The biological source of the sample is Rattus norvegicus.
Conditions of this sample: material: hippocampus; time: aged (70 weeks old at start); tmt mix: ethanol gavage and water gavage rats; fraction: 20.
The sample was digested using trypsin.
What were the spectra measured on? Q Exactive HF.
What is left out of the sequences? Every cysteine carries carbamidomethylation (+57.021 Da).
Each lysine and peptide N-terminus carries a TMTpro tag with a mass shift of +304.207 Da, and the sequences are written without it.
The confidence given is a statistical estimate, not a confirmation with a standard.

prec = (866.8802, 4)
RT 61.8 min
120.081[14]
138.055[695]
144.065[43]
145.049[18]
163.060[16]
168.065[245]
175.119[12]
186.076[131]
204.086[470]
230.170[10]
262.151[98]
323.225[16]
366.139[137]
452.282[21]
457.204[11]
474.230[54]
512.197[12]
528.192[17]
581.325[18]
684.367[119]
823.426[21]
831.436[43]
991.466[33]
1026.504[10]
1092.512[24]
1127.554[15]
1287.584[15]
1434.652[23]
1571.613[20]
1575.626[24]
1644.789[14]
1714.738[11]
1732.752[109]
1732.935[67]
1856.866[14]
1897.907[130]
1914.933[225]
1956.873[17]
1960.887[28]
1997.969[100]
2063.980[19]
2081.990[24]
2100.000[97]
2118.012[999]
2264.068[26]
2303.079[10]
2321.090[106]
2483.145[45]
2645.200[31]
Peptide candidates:
#1 FENQTCFPLPDSR with an N-glycan of about 1550 Da, composition not settled: fairly confident
Precursor neutral mass: 3463.492 Da
Interpreted peaks:
120.081[14] imm F
138.055[695] ox HexNAc fragment
144.065[43] ox HexNAc fragment
145.049[18] n/a
163.060[16] n/a
168.065[245] ox HexNAc-2H2O
175.119[12] y1
186.076[131] ox HexNAc-H2O
204.086[470] ox HexNAc
230.170[10] n/a
262.151[98] y2
323.225[16] n/a
366.139[137] ox HexHexNAc
452.282[21] b1
457.204[11] y4-17
474.230[54] y4
512.197[12] ox HexHexNAcFuc
528.192[17] ox Hex2HexNAc
581.325[18] b2
684.367[119] y6
823.426[21] b4
831.436[43] y7
991.466[33] y8
1026.504[10] n/a
1092.512[24] y9
1127.554[15] n/a
1287.584[15] n/a
1434.652[23] n/a
1571.613[20] n/a
1575.626[24] n/a
1644.789[14] n/a
1714.738[11] n/a
1732.752[109] prec(2+)
1732.935[67] n/a
1856.866[14] n/a
1897.907[130] n/a
1914.933[225] Y0
1956.873[17] n/a
1960.887[28] n/a
1997.969[100] n/a
2063.980[19] n/a
2081.990[24] n/a
2100.000[97] n/a
2118.012[999] Y1
2264.068[26] Y1+Fuc
2303.079[10] n/a
2321.090[106] Y2
2483.145[45] Y3
2645.200[31] Y4